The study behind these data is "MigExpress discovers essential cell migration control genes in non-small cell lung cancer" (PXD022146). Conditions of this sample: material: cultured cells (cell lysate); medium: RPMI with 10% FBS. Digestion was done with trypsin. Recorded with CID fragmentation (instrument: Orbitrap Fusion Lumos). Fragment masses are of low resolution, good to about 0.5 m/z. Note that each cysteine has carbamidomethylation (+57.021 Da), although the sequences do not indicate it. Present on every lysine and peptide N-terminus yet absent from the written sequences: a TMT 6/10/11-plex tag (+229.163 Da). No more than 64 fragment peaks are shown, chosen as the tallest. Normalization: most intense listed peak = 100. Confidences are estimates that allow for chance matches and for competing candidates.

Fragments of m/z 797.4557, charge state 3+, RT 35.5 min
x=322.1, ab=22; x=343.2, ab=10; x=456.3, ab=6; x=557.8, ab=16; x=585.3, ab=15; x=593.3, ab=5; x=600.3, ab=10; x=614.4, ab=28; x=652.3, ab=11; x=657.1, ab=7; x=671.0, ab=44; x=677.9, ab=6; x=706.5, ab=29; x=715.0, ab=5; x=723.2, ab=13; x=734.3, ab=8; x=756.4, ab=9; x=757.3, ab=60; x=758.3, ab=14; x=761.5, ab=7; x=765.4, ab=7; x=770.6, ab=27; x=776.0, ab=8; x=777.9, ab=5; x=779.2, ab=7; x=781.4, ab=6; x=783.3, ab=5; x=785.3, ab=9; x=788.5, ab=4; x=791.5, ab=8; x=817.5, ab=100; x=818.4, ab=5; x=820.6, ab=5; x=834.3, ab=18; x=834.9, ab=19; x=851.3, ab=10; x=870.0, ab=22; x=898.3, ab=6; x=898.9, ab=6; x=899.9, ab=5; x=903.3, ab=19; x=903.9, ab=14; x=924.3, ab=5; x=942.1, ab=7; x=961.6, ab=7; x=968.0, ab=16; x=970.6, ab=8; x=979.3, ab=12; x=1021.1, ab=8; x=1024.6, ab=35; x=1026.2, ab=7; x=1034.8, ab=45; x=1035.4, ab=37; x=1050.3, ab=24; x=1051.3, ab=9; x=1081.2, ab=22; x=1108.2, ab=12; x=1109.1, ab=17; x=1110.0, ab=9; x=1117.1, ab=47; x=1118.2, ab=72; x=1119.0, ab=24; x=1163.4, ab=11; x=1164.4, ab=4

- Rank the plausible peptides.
  LLEGDKLLAQQAGSGEFR (99%)

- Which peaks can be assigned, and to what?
  322.1 -> y2, 652.3 -> y6, 723.2 -> y7, 851.3 -> y8, 979.3 -> y9, 1050.3 -> y10, 1163.4 -> y11, 817.5 -> y13²⁺, 903.3 -> y15²⁺, 968.0 -> y16²⁺, 1024.6 -> y17²⁺, 343.2 -> b1, 456.3 -> b2, 585.3 -> b3, 757.3 -> b5, 557.8 -> b6²⁺, 671.0 -> b8²⁺, 706.5 -> b9²⁺, 770.6 -> b10²⁺, 834.9 -> b11²⁺, 870.0 -> b12²⁺, 942.1 -> b14²⁺, 970.6 -> b15²⁺, 1034.8 -> b16²⁺, 1109.1 -> b17²⁺, 761.5 -> b10-H2O²⁺, 1026.2 -> b16-H2O²⁺, 614.4 -> b7²⁺ or a4, 791.5 -> p-H2O³⁺, 758.3 -> b5+i, 1051.3 -> y10+i, 1164.4 -> y11+i